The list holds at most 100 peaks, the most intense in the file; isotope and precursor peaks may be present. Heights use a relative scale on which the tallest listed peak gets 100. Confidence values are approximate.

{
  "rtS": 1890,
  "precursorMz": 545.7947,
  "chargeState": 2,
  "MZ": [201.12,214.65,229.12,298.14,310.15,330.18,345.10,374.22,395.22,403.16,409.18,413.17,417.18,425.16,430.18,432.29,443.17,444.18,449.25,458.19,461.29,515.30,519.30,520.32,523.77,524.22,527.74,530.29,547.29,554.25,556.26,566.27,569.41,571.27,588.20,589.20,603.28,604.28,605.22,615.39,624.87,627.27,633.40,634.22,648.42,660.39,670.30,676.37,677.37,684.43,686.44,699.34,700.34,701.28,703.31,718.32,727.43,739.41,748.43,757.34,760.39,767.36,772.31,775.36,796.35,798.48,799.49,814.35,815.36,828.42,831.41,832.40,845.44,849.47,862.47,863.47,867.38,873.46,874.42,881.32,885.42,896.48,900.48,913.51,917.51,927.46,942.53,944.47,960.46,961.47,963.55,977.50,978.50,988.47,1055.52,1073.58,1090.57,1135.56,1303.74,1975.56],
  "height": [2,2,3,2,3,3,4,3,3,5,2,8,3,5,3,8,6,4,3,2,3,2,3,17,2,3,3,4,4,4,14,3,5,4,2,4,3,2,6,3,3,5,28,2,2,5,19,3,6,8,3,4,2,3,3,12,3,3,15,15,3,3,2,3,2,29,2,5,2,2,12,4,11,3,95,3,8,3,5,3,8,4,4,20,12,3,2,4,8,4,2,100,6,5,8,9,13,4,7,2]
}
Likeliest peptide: LDNDIM(+15.99)LIK
Match probability: 99%
Other possibilities: none in contention
Chemical formula: C47H83N11O16S; Monoisotopic mass: 1089.5740 Da; Error: +0.8 ppm; Bond coverage: 8 of 8; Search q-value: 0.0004; Organism: Sus scrofa; Measured neutral mass: 1089.575 Da; Specificity: one end was not made by the enzyme; Order not fixed by the main ion series: none
Assigned peaks: y8 (977.50), y7 (862.47), y7-CH4SO (798.48), y5 (633.40), y8-CH4SO (913.51), y4 (520.32), y6 (748.43), b7 (831.41), b6 (718.32), y7-NH3 (845.44), y8-NH3 (960.46), y6-CH4SO (684.43), y8 isotope (978.50), y5-CH4SO (569.41), b8 (944.47), y8-NH3 isotope (961.47), b5-NH3 (554.25), int DND (345.10), b5 (571.27), b6-NH3 (701.28), b8-NH3 (927.46), b2 (229.12), y7 isotope (863.47), b4 (458.19), a2 (201.12)

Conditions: For digestion, trypsin was used. Source instrument: timsTOF Pro.